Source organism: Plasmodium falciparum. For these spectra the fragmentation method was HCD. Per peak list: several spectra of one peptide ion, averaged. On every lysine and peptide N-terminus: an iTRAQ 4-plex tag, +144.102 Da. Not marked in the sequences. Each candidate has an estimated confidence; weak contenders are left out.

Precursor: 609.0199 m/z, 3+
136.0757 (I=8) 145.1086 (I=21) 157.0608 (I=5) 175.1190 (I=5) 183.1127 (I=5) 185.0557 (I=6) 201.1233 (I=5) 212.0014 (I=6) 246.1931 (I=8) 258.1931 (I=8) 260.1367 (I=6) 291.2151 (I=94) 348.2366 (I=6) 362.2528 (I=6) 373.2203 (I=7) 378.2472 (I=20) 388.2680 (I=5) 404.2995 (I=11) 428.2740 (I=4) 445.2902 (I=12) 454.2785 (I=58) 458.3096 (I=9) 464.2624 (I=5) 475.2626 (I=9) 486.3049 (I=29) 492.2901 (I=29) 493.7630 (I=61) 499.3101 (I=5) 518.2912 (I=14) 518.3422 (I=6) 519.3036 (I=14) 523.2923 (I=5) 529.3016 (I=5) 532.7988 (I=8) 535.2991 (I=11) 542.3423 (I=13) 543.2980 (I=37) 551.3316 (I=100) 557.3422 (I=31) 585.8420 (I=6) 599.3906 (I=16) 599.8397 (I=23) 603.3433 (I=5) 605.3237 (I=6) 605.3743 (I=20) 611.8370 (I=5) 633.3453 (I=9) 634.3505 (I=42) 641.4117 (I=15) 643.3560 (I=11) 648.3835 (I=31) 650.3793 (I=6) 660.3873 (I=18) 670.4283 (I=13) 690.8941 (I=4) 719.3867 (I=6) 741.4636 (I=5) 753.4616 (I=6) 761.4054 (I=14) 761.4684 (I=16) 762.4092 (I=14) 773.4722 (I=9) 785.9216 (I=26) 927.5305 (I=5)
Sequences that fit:
* DILLVNDHLLNFVR, high
PTMs: only the fixed ones
Molecular formula: C81[13C]3H137N22[15N]O22
Monoisotopic mass: 1824.0380 Da
Cleavages seen: 9 of 13
Order taken from the database: V5-D7, N11-V13
Interpreted peaks:
136.0757 (I=8) [unassigned] 145.1086 (I=21) [cleaved tag] 157.0608 (I=5) [unassigned] 175.1190 (I=5) [y1+] 183.1127 (I=5) [unassigned] 185.0557 (I=6) [unassigned] 201.1233 (I=5) [unassigned] 212.0014 (I=6) [unassigned] 246.1931 (I=8) [unassigned] 258.1931 (I=8) [unassigned] 260.1367 (I=6) [b1+] 291.2151 (I=94) [unassigned] 348.2366 (I=6) [unassigned] 362.2528 (I=6) [unassigned] 373.2203 (I=7) [b2+] 378.2472 (I=20) [unassigned] 388.2680 (I=5) [unassigned] 404.2995 (I=11) [unassigned] 428.2740 (I=4) [unassigned] 445.2902 (I=12) [unassigned] 454.2785 (I=58) [unassigned] 458.3096 (I=9) [a3+] 464.2624 (I=5) [unassigned] 475.2626 (I=9) [unassigned] 486.3049 (I=29) [b3+] 492.2901 (I=29) [unassigned] 493.7630 (I=61) [unassigned] 499.3101 (I=5) [unassigned] 518.2912 (I=14) [unassigned] 518.3422 (I=6) [unassigned] 519.3036 (I=14) [unassigned] 523.2923 (I=5) [unassigned] 529.3016 (I=5) [unassigned] 532.7988 (I=8) [b8++] 535.2991 (I=11) [y4+] 542.3423 (I=13) [unassigned] 543.2980 (I=37) [unassigned] 551.3316 (I=100) [unassigned] 557.3422 (I=31) [unassigned] 585.8420 (I=6) [unassigned] 599.3906 (I=16) [b4+] 599.8397 (I=23) [unassigned] 603.3433 (I=5) [parent-NH3+++] 605.3237 (I=6) [y10-NH3++] 605.3743 (I=20) [unassigned] 611.8370 (I=5) [unassigned] 633.3453 (I=9) [unassigned] 634.3505 (I=42) [unassigned] 641.4117 (I=15) [unassigned] 643.3560 (I=11) [unassigned] 648.3835 (I=31) [y5+] 650.3793 (I=6) [unassigned] 660.3873 (I=18) [unassigned] 670.4283 (I=13) [unassigned] 690.8941 (I=4) [unassigned] 719.3867 (I=6) [unassigned] 741.4636 (I=5) [unassigned] 753.4616 (I=6) [unassigned] 761.4054 (I=14) [unassigned] 761.4684 (I=16) [y6+] 762.4092 (I=14) [unassigned] 773.4722 (I=9) [unassigned] 785.9216 (I=26) [unassigned] 927.5305 (I=5) [b7+]